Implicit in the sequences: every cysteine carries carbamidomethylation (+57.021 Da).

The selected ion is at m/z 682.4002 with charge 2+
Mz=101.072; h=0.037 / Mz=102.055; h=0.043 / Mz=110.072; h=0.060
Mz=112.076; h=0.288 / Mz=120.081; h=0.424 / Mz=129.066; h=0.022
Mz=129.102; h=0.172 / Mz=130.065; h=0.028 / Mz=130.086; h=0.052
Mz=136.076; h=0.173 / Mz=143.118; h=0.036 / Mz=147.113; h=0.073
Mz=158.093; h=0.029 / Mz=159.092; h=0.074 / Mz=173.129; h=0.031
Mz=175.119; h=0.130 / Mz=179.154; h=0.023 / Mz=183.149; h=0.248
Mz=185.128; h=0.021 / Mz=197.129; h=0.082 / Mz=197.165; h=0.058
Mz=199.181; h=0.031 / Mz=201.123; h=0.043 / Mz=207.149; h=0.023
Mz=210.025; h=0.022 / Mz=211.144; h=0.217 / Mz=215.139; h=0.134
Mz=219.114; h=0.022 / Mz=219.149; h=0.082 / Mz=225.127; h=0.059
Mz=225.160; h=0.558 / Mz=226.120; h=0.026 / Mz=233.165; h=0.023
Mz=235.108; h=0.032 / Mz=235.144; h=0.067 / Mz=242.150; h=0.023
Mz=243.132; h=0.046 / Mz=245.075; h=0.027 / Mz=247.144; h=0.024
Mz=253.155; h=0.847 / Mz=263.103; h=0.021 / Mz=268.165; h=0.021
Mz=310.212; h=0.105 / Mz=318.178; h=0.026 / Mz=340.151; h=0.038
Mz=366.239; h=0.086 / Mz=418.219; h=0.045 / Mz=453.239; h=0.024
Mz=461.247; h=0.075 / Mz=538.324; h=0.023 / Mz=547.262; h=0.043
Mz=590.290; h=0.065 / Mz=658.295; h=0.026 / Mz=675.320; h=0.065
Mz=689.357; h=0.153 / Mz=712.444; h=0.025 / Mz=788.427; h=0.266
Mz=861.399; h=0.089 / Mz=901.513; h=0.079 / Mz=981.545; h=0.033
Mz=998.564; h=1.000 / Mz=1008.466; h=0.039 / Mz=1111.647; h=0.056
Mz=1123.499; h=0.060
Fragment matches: 175.119 = y1 | 461.247 = y4 | 590.290 = y5 | 689.357 = y6 | 788.427 = y7 | 901.513 = y8 | 998.564 = y9 | 1111.647 = y10 | 253.155 = b2 | 366.239 = b3 | 158.093 = y1-NH3 | 981.545 = y9-NH3 | 235.144 = b2-H2O | 112.076 = a1 | 225.160 = a2 | 183.149 = internal-IP-CO | 211.144 = internal-IP | 310.212 = internal-PIV | 538.324 = internal-PIVVE | 101.072 = immonium Q | 102.055 = immonium E
Match: (+42.01)-PLIPIVVEQTGR
Confidence: secure, 99%
Other possibilities: none in contention
PTMs: acetylation on the N-terminus | Formula: C62H106N16O18 | Monoisotopic mass: 1362.7871 Da | Error: -0.9 ppm | Measured neutral mass: 1362.786 Da

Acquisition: The material is from Homo sapiens. Sample details: material: ejaculated spermatozoa. MS/MS fragmentation: HCD.